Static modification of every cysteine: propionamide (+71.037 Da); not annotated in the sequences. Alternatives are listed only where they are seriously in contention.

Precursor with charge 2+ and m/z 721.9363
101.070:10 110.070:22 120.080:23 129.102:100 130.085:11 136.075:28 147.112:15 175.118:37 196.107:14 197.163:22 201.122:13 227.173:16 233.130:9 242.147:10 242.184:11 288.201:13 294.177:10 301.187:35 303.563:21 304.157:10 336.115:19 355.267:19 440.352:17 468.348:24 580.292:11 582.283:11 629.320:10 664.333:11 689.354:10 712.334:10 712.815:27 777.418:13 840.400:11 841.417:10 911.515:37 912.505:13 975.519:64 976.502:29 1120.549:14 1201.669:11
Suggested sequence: KILIPALM[Oxidation]VTAEK
Confidence: highly likely
Modified residues: oxidation on M8 | Elemental formula: C66H119N15O18S | Precursor error: +0.2 ppm | Backbone bonds with an ion: 4 of 12 | Taxon: Bos taurus | Residues whose order the peaks leave open: K1-I2, P5-E12
Matched peaks:
147.112 → y1
975.519 → y9
1201.669 → y11
242.184 → b2
355.267 → b3
468.348 → b4
129.102 → y1-H2O
130.085 → y1-NH3
911.515 → y9-CH4SO

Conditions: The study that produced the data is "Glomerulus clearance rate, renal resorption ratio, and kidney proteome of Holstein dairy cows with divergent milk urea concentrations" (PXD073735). The sample under study is from Bos taurus. Sample conditions: strain: German Holstein; material: kidney cortex and medulla; medium: total mixed ration, 15% crude protein. The protease here was trypsin. Spectra were acquired on Q Exactive HF.